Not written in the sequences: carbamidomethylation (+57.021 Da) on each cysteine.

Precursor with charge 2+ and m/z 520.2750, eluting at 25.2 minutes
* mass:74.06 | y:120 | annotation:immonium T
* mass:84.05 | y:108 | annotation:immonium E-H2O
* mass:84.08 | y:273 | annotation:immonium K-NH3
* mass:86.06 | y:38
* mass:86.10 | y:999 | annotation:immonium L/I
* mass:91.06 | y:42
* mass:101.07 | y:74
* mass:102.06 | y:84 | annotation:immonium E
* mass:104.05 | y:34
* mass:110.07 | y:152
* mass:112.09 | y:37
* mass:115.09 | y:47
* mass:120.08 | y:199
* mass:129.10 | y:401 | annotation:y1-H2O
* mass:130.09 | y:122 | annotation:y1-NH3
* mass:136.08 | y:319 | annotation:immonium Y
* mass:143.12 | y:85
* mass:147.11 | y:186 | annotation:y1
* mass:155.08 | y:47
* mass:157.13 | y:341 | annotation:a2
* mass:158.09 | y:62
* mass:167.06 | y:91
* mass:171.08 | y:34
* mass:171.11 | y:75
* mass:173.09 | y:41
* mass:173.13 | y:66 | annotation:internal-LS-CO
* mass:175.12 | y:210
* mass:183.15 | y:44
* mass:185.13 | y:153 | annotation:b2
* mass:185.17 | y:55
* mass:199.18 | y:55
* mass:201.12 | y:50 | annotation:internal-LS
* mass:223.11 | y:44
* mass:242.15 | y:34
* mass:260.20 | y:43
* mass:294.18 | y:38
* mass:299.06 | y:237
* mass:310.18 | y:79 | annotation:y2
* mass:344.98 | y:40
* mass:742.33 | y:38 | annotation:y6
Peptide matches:
1. ALLSDTEYK, probability 0.98
Modifications: none; Chemical formula: C46H74N10O17; Theoretical neutral mass: 1038.5233 Da; Bonds covered: 4 of 8; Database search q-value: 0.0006; Protein: Collagen alpha-1(XIV) chain (COL14A1, A0A286XTG1); Protein positions: 798-806; Neutral mass: 1038.535 Da; Residues the ladder does not order: A1-L2, S4-E7

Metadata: The study's record names Rattus norvegicus and Cavia porcellus. The sample: run type: fraction series; material: cochlea (whole tissue); health: healthy; extract: SDS-PAGE in-gel trypsin digest; fraction: gel slice 2. Protease used: trypsin. Data were collected with HCD fragmentation on Q Exactive.